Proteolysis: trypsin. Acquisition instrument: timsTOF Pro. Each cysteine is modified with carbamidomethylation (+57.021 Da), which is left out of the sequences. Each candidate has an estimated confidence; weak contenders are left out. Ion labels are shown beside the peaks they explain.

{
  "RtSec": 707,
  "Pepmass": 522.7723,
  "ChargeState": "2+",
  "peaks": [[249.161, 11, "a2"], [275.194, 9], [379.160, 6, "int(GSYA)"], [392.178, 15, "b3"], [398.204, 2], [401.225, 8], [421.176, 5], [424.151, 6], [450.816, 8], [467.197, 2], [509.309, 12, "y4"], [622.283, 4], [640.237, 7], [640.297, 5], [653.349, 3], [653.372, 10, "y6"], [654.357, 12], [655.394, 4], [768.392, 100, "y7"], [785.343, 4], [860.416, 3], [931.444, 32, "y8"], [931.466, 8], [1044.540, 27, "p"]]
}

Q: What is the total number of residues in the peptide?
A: It contains 9 residues.

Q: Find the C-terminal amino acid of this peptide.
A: Residue: lysine (K).

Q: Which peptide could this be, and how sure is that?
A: LYDGSYAKK (0.99)

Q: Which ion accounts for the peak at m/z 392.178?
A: The peak at m/z 392.178 is the ion b3, which here means the first 3 residues (LYD), charge 1+.